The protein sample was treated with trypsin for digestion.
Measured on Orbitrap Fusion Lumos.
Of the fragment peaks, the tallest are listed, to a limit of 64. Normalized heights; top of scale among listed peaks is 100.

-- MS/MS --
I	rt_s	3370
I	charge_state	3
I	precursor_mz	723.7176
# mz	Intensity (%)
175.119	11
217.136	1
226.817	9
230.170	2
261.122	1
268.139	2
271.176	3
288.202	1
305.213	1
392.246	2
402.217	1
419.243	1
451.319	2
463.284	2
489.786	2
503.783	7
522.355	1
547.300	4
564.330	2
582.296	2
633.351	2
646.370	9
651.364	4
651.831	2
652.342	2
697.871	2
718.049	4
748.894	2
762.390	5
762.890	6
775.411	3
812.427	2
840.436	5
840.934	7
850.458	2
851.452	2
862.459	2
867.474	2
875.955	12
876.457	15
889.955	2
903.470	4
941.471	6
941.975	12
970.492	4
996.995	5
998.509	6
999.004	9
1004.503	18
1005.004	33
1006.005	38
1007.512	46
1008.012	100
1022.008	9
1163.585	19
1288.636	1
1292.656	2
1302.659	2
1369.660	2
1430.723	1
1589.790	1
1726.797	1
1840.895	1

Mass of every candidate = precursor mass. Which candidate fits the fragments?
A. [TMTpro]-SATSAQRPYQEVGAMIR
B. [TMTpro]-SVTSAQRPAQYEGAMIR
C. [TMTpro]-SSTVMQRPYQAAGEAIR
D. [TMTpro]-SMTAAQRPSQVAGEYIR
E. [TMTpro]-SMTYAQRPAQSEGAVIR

[TMTpro]-SATSAQRPYQEVGAMIR, option A. Counting the matched b and y ions gives 20 for A, 8 for B, 5 for C, 4 for D and 4 for E.

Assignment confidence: 0.99
Ions assigned: 175.119 -> y1; 271.176 -> y2-NH3; 288.202 -> y2; 305.213 -> tag ion; 392.246 -> b1; 402.217 -> y3-NH3; 419.243 -> y3; 463.284 -> b2; 503.783 -> b7²⁺; 547.300 -> y5; 564.330 -> b3; 582.296 -> y10²⁺; 633.351 -> b4-H2O; 646.370 -> y6; 651.364 -> b4; 651.831 -> y11-NH3²⁺; 697.871 -> b10²⁺; 762.390 -> b11²⁺; 762.890 -> b11²⁺ isotope; 775.411 -> y7; 840.436 -> b13²⁺; 840.934 -> b13²⁺ isotope; 850.458 -> b6; 875.955 -> b14²⁺; 876.457 -> b14²⁺ isotope; 903.470 -> y8; 941.471 -> b15²⁺; 941.975 -> b15²⁺ isotope; 1163.585 -> y10; 1302.659 -> y11-NH3; 1430.723 -> y12-NH3